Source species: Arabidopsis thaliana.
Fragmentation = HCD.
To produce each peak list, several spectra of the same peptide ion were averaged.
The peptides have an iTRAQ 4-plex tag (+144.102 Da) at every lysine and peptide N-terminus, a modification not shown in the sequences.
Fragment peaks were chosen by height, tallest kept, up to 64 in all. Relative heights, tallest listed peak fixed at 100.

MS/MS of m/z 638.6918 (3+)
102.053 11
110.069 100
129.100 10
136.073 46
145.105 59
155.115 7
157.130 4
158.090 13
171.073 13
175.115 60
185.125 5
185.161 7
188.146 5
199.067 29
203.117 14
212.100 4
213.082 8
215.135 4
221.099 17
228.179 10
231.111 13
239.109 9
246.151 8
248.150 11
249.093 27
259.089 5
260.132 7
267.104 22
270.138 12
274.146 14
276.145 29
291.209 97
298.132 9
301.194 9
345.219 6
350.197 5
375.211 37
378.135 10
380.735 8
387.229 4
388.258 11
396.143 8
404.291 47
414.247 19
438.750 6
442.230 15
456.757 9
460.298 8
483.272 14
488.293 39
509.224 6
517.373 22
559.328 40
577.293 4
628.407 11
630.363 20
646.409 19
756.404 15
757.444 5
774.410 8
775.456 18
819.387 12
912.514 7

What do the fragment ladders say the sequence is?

Precursor: m/z 638.6918; charge: 3+; neutral mass: 1913.054 Da.

Reading from the C-terminal end, the y series starts at water plus a proton (19.018):
y1 291.209: +272.191 = K(+144.10)
y2 404.291: +113.082 = L/I
y3 517.373: +113.082 = L/I
y4 646.409: +129.036 = E
y5 775.456: +129.047 = E
y6 912.514: +137.058 = H
Step from the last y ion to MH+: 1001.55 = a gap of unknown composition

b series, read from the N-terminus, starting from a proton (1.007):
b1 276.145: +275.138 = M with the terminal +144.10
b2 375.211: +99.066 = V
b3 488.293: +113.082 = L/I
b4 559.328: +71.035 = A
b5 630.363: +71.035 = A
b7 774.410: +144.047 = a gap that could be G + S

From b 774.410, y 912.514 and the neutral mass: 228.14 = a gap of unknown composition

That gives MVLAA(144.047 Da)(228.14 Da)HEELLK; these steps do not settle the rest. Leu and Ile weigh the same, so both are written L.

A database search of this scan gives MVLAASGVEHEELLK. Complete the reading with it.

- SG: calculated 144.053, observed 144.047
- VE: calculated 228.111, observed 228.14
The whole peptide comes to 1913.054 Da, against 1913.054 measured.

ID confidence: 99%
Ions assigned:
immonium E 102.053
immonium H 110.069
cleaved tag 145.105
internal LA-CO 157.130
internal LA 185.125
internal EH-CO 239.109
a1 248.150
internal EH-H2O 249.093
internal EE 259.089
internal EH 267.104
b1 276.145
y1 291.209
b2 375.211
internal EHE-H2O 378.135
internal EHE 396.143
y2 404.291
y6 2+ 456.757
a3 460.298
b3 488.293
internal HEEL 509.224
y3 517.373
b4 559.328
y4-H2O 628.407
b5 630.363
y4 646.409
b7-H2O 756.404
y5-H2O 757.444
b7 774.410
y5 775.456
y6 912.514